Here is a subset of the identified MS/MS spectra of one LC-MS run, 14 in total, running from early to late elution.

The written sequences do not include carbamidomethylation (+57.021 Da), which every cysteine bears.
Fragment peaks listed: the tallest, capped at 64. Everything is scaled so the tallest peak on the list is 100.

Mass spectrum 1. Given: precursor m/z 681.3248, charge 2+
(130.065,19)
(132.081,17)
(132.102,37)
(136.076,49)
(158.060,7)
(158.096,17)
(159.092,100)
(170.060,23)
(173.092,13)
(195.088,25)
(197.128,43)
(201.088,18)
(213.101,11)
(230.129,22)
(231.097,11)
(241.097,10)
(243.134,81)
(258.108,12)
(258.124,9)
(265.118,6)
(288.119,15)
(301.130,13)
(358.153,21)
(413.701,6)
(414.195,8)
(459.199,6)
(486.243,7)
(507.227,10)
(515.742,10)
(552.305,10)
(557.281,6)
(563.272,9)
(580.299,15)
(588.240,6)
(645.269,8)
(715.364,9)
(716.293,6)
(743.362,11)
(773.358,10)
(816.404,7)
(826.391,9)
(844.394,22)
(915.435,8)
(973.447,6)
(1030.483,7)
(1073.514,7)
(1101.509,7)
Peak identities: 132.102 = y1 +L, 258.124 = b2 +WA, 580.299 = b5 +KGH, 743.362 = b6 +Y, 973.447 = b8 +TE, 1030.483 = b9 +G, 515.742 = b9²⁺, 1101.509 = b10 +A, 243.134 = y2-H2O, 563.272 = b5-NH3, 826.391 = b7-H2O, 413.701 = b7-H2O²⁺, 414.195 = b7-NH3²⁺, 507.227 = b9-NH3²⁺, 230.129 = a2, 552.305 = a5, 715.364 = a6, 1073.514 = a10, 173.092 = AE-CO internal, 195.088 = GH internal, 201.088 = AE internal, 231.097 = TE internal, 258.108 = EGA internal, 265.118 = YT internal, 288.119 = TEG internal, 301.130 = HY internal, 358.153 = GHY internal, 459.199 = GHYT internal, 486.243 = KGHY internal, 136.076 = immonium Y, 159.092 = immonium W
Leading candidate: WAKGHYTEGAEL
Probability: 99%
Runners-up: none in contention
Precursor mass error: -4.5 ppm; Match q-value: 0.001

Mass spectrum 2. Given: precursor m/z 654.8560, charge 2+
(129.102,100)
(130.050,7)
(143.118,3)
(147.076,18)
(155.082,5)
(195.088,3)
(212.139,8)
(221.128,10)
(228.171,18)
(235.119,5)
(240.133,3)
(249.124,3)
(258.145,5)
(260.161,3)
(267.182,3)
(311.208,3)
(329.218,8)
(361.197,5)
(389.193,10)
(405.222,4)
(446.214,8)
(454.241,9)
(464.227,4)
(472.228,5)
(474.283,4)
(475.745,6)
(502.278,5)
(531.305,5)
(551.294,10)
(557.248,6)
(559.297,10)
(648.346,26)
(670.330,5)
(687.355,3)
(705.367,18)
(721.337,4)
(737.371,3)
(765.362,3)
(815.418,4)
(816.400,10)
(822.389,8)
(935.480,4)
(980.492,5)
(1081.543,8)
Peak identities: 147.076 = y1 +Q, 260.161 = y2 +I, 454.241 = y4 +HG, 551.294 = y5 +P, 648.346 = y6 +P, 705.367 = y7 +G, 980.492 = y9 +FQ, 1081.543 = y10 +T, 228.171 = b2 +VK, 329.218 = b3 +T, 130.050 = y1-NH3, 816.400 = y8-NH3, 311.208 = b3-H2O, 389.193 = GPPH internal, 405.222 = PHGI internal, 502.278 = PPHGI internal
Leading candidate: VKTFQGPPHGIQ
Probability: 99%
Runners-up: none in contention
Precursor mass error: -0.9 ppm; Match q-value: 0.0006

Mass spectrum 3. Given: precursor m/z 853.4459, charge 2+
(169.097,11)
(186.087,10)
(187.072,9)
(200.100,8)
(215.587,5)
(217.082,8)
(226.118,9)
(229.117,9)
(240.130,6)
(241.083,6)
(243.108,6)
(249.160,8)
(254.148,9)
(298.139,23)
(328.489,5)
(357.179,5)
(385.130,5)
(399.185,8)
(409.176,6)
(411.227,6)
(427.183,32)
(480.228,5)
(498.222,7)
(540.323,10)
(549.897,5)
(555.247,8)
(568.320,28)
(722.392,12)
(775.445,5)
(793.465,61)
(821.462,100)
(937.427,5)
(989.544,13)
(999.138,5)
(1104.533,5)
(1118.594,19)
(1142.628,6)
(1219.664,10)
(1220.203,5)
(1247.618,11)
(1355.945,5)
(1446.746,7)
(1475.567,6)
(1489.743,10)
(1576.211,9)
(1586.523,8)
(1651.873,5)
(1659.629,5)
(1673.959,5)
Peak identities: 568.320 = b5, 722.392 = b7 +PG, 821.462 = b8 +V, 989.544 = b10 +PA, 1118.594 = b11 +E, 1446.746 = b15, 540.323 = a5, 793.465 = a8, 254.148 = PGV internal, 298.139 = PAE internal, 427.183 = PAEE internal, 498.222 = PAEEA internal
Leading candidate: RVSPQPGVPAEEAGAAVA
Probability: 90%
Runners-up: none in contention
Precursor mass error: -1.3 ppm; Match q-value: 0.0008

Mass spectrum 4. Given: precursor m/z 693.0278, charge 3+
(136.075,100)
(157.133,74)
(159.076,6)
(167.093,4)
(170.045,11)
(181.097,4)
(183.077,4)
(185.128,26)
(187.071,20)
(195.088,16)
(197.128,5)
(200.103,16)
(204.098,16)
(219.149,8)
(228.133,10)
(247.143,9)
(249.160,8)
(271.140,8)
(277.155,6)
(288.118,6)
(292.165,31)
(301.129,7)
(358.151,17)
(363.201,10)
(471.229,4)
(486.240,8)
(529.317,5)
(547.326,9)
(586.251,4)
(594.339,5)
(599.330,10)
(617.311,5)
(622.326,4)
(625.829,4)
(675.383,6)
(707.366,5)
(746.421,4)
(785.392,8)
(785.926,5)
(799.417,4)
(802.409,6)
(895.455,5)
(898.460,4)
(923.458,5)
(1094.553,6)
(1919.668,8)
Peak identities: 204.098 = y2 +NA, 617.311 = y5 +HYL, 802.409 = y7 +KG, 185.128 = b2 +AI, 547.326 = b5 +YKA, 675.383 = b6 +Q, 746.421 = b7 +A, 799.417 = b15²⁺, 187.071 = y2-NH3, 785.392 = y7-NH3, 529.317 = b5-H2O, 157.133 = a2, 159.076 = TG internal, 167.093 = GH-CO internal, 195.088 = GH internal, 200.103 = AQ internal, 228.133 = LN internal, 249.160 = IY-CO internal, 271.140 = AQA internal, 277.155 = IY internal, 288.118 = ETG internal, 292.165 = YK internal, 301.129 = HY internal, 358.151 = GHY internal, 363.201 = YKA internal, 136.075 = immonium Y
Leading candidate: AIYKAQAETGEIKGHYLNA
Probability: 90%
Runners-up: none in contention
Precursor mass error: -1.2 ppm; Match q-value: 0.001

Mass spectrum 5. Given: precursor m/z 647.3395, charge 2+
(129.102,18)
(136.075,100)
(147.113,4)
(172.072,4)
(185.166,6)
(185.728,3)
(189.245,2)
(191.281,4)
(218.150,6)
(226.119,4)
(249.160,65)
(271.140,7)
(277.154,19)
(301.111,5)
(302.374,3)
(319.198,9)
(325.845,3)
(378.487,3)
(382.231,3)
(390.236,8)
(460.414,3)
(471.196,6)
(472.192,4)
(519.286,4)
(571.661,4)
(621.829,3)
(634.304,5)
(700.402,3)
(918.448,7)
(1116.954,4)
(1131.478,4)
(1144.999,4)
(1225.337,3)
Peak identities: 147.113 = y1 +K, 218.150 = y2 +A, 319.198 = y3 +T, 390.236 = y4 +A, 519.286 = y5 +E, 634.304 = y6 +D, 918.448 = y9 +GNI, 277.154 = b2 +YL, 129.102 = y1-H2O, 249.160 = a2, 172.072 = GN internal, 271.140 = VGN internal, 136.075 = immonium Y
Leading candidate: YLVGNIDEATAK
Probability: 99%
Runners-up: none in contention
Precursor mass error: +2.5 ppm; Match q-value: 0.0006

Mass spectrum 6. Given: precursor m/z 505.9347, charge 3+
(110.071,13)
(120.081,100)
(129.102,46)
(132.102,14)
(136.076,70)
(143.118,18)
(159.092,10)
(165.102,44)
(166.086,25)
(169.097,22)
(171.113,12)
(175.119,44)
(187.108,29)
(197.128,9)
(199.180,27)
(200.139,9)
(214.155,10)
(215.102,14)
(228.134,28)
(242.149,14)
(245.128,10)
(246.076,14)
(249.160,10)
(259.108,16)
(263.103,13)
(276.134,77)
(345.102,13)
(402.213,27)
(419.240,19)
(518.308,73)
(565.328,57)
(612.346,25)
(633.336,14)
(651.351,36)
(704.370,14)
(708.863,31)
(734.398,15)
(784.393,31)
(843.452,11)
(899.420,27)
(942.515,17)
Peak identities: 175.119 = y1 +R, 419.240 = y3 +PF, 518.308 = y4 +V, 633.336 = y5 +D, 704.370 = y6 +A, 565.328 = y10²⁺, 651.351 = y12²⁺ +GD, 708.863 = y13²⁺ +D, 215.102 = b2 +VD, 402.213 = y3-NH3, 843.452 = y7-NH3, 942.515 = y8-NH3, 187.108 = a2, 143.118 = GI-CO internal, 171.113 = GI internal, 197.128 = VP internal, 245.128 = PF internal, 345.102 = DGDG internal, 120.081 = immonium F
Leading candidate: VDGDGIVRADVPFR
Probability: 99%
Runners-up: none in contention
Precursor mass error: -1.2 ppm; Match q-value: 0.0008

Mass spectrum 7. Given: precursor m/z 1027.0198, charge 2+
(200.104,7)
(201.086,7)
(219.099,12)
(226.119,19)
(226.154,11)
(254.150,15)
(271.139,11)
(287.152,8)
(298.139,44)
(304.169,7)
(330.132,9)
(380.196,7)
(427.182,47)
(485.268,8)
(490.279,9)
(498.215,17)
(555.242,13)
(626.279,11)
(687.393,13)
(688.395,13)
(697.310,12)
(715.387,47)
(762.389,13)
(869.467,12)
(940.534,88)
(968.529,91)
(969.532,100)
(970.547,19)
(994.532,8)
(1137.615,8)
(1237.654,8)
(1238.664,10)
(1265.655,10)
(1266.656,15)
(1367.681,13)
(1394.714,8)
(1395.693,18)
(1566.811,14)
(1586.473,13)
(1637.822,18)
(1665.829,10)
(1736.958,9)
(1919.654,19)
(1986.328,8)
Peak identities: 219.099 = y2 +AE, 490.279 = b4, 715.387 = b6 +PQ, 869.467 = b8 +PG, 968.529 = b9 +V, 1265.655 = b12 +PAE, 1394.714 = b13 +E, 201.086 = y2-H2O, 287.152 = b2-NH3, 687.393 = a6, 940.534 = a9, 200.104 = AGA internal, 254.150 = PGV internal, 271.139 = AGAA internal, 298.139 = PAE internal, 330.132 = AEE internal, 380.196 = PQPG internal, 427.182 = PAEE internal, 555.242 = PAEEAG internal, 969.532 = b9+i, 1266.656 = b12+i
Leading candidate: FRVSPQPGVPAEEAGAAVAAE
Probability: 90%
Runners-up: none in contention
Precursor mass error: -1.3 ppm; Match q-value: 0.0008

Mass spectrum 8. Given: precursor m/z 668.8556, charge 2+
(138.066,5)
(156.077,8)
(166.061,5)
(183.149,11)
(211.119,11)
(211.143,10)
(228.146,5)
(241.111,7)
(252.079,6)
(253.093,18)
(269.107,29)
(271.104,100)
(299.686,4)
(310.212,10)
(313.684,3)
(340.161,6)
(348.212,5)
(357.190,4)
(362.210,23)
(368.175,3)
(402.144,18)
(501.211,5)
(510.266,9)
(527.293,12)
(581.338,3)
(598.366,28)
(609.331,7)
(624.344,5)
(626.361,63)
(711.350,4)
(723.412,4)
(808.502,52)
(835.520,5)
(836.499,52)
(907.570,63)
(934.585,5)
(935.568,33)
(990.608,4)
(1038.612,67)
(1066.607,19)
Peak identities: 271.104 = y2 +HD, 402.144 = y3 +M, 501.211 = y4 +V, 711.350 = y6 +PI, 228.146 = b2 +AR, 357.190 = b3 +E, 527.293 = b5 +LG, 626.361 = b6 +V, 313.684 = b6²⁺, 723.412 = b7 +P, 362.210 = b7²⁺, 836.499 = b8 +I, 935.568 = b9 +V, 1066.607 = b10 +M, 253.093 = y2-H2O, 211.119 = b2-NH3, 340.161 = b3-NH3, 510.266 = b5-NH3, 609.331 = b6-NH3, 598.366 = a6, 808.502 = a8, 907.570 = a9, 1038.612 = a10, 183.149 = PI-CO internal, 211.143 = PI internal, 241.111 = MH-CO internal, 269.107 = MH internal, 310.212 = VPI internal, 368.175 = VMH internal
Leading candidate: ARELGVPIVMHD
Probability: 99%
Runners-up: none in contention
Precursor mass error: -0.2 ppm; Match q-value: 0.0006

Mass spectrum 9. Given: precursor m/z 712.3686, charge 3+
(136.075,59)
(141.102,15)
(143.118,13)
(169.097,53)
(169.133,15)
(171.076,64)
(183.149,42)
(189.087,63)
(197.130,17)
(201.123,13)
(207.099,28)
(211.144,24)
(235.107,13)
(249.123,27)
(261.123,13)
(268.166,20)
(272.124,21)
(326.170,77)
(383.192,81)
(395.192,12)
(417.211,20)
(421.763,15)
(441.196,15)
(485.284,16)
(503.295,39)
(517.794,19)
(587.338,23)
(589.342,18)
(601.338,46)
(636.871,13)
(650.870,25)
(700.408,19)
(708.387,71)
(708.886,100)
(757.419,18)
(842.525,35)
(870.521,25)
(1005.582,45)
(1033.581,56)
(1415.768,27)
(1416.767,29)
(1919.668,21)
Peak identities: 207.099 = y2 +ST, 485.284 = b5, 700.408 = b7 +SK, 757.419 = b8 +G, 870.521 = b9 +I, 1033.581 = b10 +Y, 601.338 = b12²⁺ +PA, 650.870 = b13²⁺ +V, 1415.768 = b14 +D, 708.387 = b14²⁺, 189.087 = y2-H2O, 842.525 = a9, 1005.582 = a10, 268.166 = PAV internal, 326.170 = DPL internal, 383.192 = PAVD internal, 441.196 = DPLD internal, 136.075 = immonium Y, 708.886 = b14²⁺+i, 1416.767 = b14+i
Leading candidate: SRGLASKGIYPAVDPLDSTST
Probability: 90%
Runners-up: none in contention
Precursor mass error: -3.1 ppm; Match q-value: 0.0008

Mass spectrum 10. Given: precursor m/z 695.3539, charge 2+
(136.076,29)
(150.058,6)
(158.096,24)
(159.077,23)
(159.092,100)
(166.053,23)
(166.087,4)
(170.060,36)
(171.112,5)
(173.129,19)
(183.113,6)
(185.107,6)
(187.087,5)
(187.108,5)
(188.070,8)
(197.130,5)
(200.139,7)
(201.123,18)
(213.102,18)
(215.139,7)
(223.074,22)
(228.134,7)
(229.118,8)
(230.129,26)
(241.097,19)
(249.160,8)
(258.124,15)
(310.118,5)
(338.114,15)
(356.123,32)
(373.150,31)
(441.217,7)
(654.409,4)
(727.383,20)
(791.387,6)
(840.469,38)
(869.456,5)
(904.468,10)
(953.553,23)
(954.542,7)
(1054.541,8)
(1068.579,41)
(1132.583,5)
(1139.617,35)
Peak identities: 166.053 = y1 +M[+15.9949], 223.074 = y2 +G, 791.387 = y7, 904.468 = y8 +I, 1132.583 = y10 +DI, 258.124 = b2 +WA, 373.150 = b3 +D, 869.456 = b7, 1054.541 = b9 +AN, 159.077 = y2-CH4SO, 727.383 = y7-CH4SO, 840.469 = y8-CH4SO, 953.553 = y9-CH4SO, 1068.579 = y10-CH4SO, 1139.617 = y11-CH4SO, 230.129 = a2, 159.092 = immonium W
Leading candidate: WADIINRANLGM[+15.9949]
Probability: 90%
Runners-up: none in contention
Precursor mass error: +4.4 ppm; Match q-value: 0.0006

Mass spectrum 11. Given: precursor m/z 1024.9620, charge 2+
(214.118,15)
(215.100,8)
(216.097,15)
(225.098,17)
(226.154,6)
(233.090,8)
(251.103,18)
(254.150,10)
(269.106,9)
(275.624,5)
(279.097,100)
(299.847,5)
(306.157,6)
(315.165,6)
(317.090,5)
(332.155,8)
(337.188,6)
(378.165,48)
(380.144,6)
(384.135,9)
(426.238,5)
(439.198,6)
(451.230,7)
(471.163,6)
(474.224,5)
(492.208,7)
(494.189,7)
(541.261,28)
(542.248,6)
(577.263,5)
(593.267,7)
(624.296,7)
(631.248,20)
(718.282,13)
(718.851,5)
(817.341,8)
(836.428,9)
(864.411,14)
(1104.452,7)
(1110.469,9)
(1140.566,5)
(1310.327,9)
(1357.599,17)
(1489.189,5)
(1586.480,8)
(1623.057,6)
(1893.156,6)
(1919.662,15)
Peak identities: 494.189 = y5, 631.248 = y6 +H, 718.282 = y7 +S, 817.341 = y8 +V, 1104.452 = y11 +TAD, 1357.599 = y14 +PGV, 279.097 = b2 +YD, 378.165 = b3 +V, 593.267 = y12-H2O²⁺, 251.103 = a2, 214.118 = VN internal, 215.100 = DV internal, 216.097 = NT internal, 225.098 = SH internal, 254.150 = PGV internal, 269.106 = HM internal, 315.165 = VNT internal, 384.135 = HMD internal, 471.163 = SHMD internal, 541.261 = PGVTAD internal
Leading candidate: YDVVNTPGVTADVSHMDTGA
Probability: 90%
Runners-up: none in contention
Precursor mass error: -3.0 ppm; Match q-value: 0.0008

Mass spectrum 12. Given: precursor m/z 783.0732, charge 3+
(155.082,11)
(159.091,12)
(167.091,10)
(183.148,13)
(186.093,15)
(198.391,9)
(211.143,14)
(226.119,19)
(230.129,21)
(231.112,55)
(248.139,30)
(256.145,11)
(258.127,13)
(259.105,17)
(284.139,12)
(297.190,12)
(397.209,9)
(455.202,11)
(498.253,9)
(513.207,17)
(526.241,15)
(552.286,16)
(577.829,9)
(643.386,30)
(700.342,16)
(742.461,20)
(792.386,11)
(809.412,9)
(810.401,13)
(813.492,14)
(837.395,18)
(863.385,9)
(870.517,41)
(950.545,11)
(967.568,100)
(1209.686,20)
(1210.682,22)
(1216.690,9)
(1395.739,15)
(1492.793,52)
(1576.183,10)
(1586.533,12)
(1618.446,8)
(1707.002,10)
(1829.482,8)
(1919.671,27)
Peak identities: 643.386 = y6, 742.461 = y7 +V, 813.492 = y8 +A, 870.517 = y9 +G, 967.568 = y10 +P, 1209.686 = y13 +GNA, 1395.739 = y14 +W, 1492.793 = y15 +P, 950.545 = y10-NH3, 258.127 = b2-H2O, 259.105 = b2-NH3, 700.342 = b8-H2O, 837.395 = b9-H2O, 248.139 = a2, 155.082 = PG internal, 226.119 = APG internal, 256.145 = PW-CO internal, 284.139 = PW internal, 455.202 = PWGN internal, 526.241 = PWGNA internal, 159.091 = immonium W, 1210.682 = y13+i
Leading candidate: QFGGGTLGHPWGNAPGAVANRVAL
Probability: 90%
Runners-up: none in contention
Precursor mass error: -0.2 ppm; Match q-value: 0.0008

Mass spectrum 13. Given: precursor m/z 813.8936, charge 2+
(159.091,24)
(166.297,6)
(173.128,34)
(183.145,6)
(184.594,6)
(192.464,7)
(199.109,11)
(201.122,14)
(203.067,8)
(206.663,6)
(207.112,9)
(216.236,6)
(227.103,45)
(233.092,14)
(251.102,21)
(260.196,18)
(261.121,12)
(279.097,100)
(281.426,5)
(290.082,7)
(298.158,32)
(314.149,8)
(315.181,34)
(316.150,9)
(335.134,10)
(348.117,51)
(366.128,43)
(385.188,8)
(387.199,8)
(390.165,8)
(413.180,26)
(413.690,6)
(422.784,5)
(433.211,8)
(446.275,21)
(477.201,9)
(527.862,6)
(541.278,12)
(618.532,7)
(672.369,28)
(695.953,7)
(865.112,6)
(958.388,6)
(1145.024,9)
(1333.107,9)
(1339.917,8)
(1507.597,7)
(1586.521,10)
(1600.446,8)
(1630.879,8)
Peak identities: 260.196 = y2 +KL, 446.275 = y3 +W, 672.369 = y5 +PE, 279.097 = b2 +YD, 366.128 = b3 +S, 348.117 = b3-H2O, 251.102 = a2, 316.150 = DSI internal, 335.134 = GNY internal, 390.165 = YPE internal, 413.180 = PEW internal, 541.278 = PEWK internal, 159.091 = immonium W
Leading candidate: YDSIAAGNYPEWKL
Probability: 90%
Runners-up: none in contention
Precursor mass error: +0.0 ppm; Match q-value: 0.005; Source protein: Catalase (25490307, A0A072V3A8)

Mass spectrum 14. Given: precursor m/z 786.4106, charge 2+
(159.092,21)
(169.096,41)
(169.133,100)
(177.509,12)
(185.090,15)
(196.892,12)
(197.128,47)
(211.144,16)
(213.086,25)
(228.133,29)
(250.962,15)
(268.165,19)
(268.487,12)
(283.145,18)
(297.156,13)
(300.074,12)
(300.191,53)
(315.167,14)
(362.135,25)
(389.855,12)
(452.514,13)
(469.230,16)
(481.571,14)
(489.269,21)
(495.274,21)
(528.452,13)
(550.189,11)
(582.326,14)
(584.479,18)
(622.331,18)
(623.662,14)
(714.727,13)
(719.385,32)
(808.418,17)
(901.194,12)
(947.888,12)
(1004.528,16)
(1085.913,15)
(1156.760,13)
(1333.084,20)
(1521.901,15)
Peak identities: 300.191 = y3 +PAL, 197.128 = b2 +PV, 268.165 = b3 +A, 582.326 = b7, 719.385 = b8 +H, 1004.528 = b10 +VW, 169.133 = a2, 228.133 = GGI internal, 315.167 = VASG internal, 159.092 = immonium W
Leading candidate: PVASGGIHVWHMPAL
Probability: 90%
Runners-up: none in contention
Precursor mass error: -0.8 ppm; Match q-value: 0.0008

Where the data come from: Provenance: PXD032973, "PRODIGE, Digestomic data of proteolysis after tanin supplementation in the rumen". The sample comes from Medicago x varia. Measurement was carried out with no protease digestion.